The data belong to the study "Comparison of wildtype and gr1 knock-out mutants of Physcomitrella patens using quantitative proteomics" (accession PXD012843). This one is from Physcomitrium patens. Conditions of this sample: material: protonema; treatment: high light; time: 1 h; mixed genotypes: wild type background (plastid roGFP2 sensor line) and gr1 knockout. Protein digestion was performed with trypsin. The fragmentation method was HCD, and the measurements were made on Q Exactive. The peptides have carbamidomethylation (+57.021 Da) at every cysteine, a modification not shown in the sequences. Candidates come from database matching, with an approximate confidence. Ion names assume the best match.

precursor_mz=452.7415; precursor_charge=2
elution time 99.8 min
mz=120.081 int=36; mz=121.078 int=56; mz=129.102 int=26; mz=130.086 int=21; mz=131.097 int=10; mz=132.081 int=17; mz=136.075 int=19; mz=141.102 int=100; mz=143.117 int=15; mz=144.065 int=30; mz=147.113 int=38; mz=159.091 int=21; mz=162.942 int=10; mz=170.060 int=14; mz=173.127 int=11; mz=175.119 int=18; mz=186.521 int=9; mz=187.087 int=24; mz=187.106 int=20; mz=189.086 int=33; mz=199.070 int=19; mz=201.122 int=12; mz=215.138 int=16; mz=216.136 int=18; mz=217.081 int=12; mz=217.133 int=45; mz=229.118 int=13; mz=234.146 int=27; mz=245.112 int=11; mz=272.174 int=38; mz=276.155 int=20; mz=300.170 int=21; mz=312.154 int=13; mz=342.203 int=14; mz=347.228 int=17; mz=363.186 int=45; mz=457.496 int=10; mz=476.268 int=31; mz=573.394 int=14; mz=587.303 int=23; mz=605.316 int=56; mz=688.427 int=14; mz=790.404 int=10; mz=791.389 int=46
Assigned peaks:
ion	m/z
y1+ +K	147.113
y2+ +E	276.155
y3+ +S	363.186
y4+ +I	476.268
y5+ +E	605.316
y6+ +W	791.389
b2+ +LW	300.170
y1-H2O+	129.102
y1-NH3+	130.086
y5-H2O+	587.303
a2+	272.174
immonium W	159.091
Interpretation: LWEISEK
Posterior probability: 99%
PTMs: none | Chemical formula: C42H65N9O13 | Precursor error: -1.9 ppm | Explained intensity: 36% | Backbone bonds with an ion: 6 of 6 | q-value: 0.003